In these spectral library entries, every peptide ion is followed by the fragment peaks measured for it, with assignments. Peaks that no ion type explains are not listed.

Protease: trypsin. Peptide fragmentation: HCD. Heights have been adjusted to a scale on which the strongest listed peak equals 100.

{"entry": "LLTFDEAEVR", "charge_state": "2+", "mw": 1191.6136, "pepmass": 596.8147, "ions": {"84.04": [5, "immonium E-H2O"], "86.10": [100, "immonium L/I"], "120.08": [21, "immonium F"], "158.09": [3, "y1-NH3"], "175.12": [11, "y1"], "187.14": [2, "LT-CO internal"], "197.13": [2, "LT-H2O internal"], "199.18": [60, "a2"], "215.14": [6, "LT internal"], "221.13": [19, "TF-CO internal"], "227.17": [19, "b2"], "231.11": [3, "TF-H2O internal"], "249.12": [3, "TF internal"], "257.16": [2, "y2-NH3"], "263.10": [2, "FD internal"], "274.19": [15, "y2"], "310.21": [4, "b3-H2O"], "328.22": [3, "b3"], "346.14": [2, "TFD-H2O internal"], "364.15": [2, "TFD internal"], "474.27": [8, "y4"], "585.30": [2, "y5-H2O"], "603.31": [13, "y5"], "718.33": [16, "y6"], "865.40": [7, "y7"], "966.45": [8, "y8"]}}
Match probability: 99%

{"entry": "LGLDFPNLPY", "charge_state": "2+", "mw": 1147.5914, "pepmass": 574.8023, "ions": {"86.10": [48, "immonium L/I"], "87.06": [3, "immonium N"], "120.08": [16, "immonium F"], "136.08": [4, "immonium Y"], "143.12": [5, "a2"], "171.11": [6, "b2"], "182.08": [3, "y1"], "183.15": [2, "LP-CO internal"], "184.11": [2, "PN-CO internal"], "200.14": [4, "NL-CO internal"], "211.14": [2, "LP internal"], "212.10": [27, "PN internal"], "228.13": [2, "NL internal"], "235.11": [2, "DF-CO internal"], "245.13": [2, "FP internal"], "263.10": [2, "DF internal"], "279.13": [100, "y2"], "284.20": [2, "b3"], "286.14": [5, "GLD internal"], "325.19": [20, "PNL internal"], "359.17": [3, "FPN internal"], "376.19": [2, "LDF internal"], "392.22": [3, "y3"], "399.22": [6, "b4"], "433.21": [5, "GLDF internal"], "472.26": [2, "FPNL internal"], "518.30": [4, "a5"], "546.29": [4, "b5"], "603.31": [2, "y5"], "740.36": [2, "b7-NH3"], "757.38": [5, "b7"], "870.47": [2, "b8"]}}
Match probability: 99%

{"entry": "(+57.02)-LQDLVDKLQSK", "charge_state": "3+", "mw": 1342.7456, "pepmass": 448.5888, "ions": {"101.07": [6, "immonium Q"], "129.10": [30, "y1-H2O"], "130.09": [8, "y1-NH3"], "143.12": [100, "a1"], "147.11": [8, "y1"], "171.11": [2, "b1"], "198.09": [4, "QS-H2O internal"], "201.12": [15, "DL-CO internal"], "216.10": [2, "QS internal"], "216.13": [3, "y2-H2O"], "229.12": [6, "DL internal"], "234.14": [9, "y2"], "242.15": [3, "LQ internal"], "244.09": [3, "QD internal"], "244.13": [3, "DK internal"], "293.68": [2, "y5-NH3²⁺"], "299.17": [4, "b2"], "344.19": [5, "y3-H2O"], "345.17": [5, "y3-NH3"], "357.17": [2, "QDL internal"], "359.71": [4, "y6²⁺"], "362.20": [4, "y3"], "414.20": [6, "b3"], "465.78": [3, "y8²⁺"], "475.29": [9, "y4"], "523.30": [3, "y9²⁺"], "578.32": [3, "y10-H2O²⁺"], "578.81": [6, "y10-NH3²⁺"], "603.38": [6, "y5"], "700.40": [3, "y6-H2O"], "718.41": [12, "y6"], "817.48": [4, "y7"]}}
Match probability: 90%